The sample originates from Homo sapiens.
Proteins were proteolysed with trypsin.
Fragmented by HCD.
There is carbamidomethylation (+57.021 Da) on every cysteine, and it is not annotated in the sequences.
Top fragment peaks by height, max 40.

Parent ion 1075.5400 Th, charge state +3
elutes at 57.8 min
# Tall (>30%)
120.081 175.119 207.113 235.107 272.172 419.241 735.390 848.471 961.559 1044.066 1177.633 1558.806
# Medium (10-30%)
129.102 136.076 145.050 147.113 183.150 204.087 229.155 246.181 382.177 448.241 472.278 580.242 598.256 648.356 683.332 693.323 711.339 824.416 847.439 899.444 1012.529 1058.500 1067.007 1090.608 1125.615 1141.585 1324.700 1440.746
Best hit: HSKLFEEPEDPSNRSFFSEIISSISDVK - probable, 90%
Modified residues: none | Chemical formula: C143H218N36O49 | Monoisotopic mass: 3223.5673 Da | Mass error: +9.6 ppm | Intensity explained: 54% | Bonds covered: 11 of 27 | Source protein: Serine/threonine-protein phosphatase 2A 55 kDa regulatory subunit B alpha isoform (PPP2R2A, P63151) | Location: 265-292 | Species: Homo sapiens | Order not fixed by the main ion series: H1-R14, S15-F16, S23-I24, S25-D26
Labelled peaks:
y8: 848.471
y7: 735.390
internal-SF-CO: 207.113
immonium F: 120.081
internal-SF: 235.107
y11: 1177.633
y9: 961.559
y14: 1558.806
y1-H2O: 129.102
y1: 147.113
y6: 648.356
y4: 448.241
y2-NH3: 229.155
y12: 1324.700
internal-SFF: 382.177
y10: 1090.608
y9-H2O 2+: 472.278
y2: 246.181